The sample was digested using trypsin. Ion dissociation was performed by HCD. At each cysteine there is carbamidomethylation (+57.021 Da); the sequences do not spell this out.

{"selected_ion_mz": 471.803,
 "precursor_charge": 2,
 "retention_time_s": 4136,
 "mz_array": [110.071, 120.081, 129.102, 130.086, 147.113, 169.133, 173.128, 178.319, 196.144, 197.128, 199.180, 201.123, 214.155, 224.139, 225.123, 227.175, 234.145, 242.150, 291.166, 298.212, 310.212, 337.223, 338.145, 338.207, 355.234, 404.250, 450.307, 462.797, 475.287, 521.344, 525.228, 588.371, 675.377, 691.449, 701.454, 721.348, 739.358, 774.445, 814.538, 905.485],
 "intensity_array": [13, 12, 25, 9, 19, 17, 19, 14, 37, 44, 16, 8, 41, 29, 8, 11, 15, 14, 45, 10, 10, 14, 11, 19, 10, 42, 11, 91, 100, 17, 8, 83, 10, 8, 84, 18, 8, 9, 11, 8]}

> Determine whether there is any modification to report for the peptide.
None.

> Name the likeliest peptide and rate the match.
1) QLLLALGSK | near certain

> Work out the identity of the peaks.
[(129.102, "y(1)-H2O+"), (130.086, "y(1)-NH3+"), (147.113, "y(1)+"), (199.180, "LL-CO internal"), (214.155, "a(2)+"), (224.139, "b(2)-H2O+"), (225.123, "b(2)-NH3+"), (227.175, "LL internal"), (234.145, "y(2)+"), (242.150, "b(2)+"), (291.166, "y(3)+"), (298.212, "LLA internal"), (337.223, "b(3)-H2O+"), (338.207, "b(3)-NH3+"), (355.234, "b(3)+"), (404.250, "y(4)+"), (450.307, "b(4)-H2O+"), (462.797, "prec-H2O++"), (475.287, "y(5)+"), (521.344, "b(5)-H2O+"), (588.371, "y(6)+"), (691.449, "b(7)-H2O+"), (701.454, "y(7)+"), (814.538, "y(8)+")]

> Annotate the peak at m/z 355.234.
m/z 355.234 = b(3)+; the first 3 residues (QLL), charge 1+.

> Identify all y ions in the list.
y1, y2, y3, y4, y5, y6, y7 and y8.

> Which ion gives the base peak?
The ion at m/z 475.287 is y(5)+, corresponding to the last 5 residues (ALGSK), charge 1+.

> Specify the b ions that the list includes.
b2 and b3.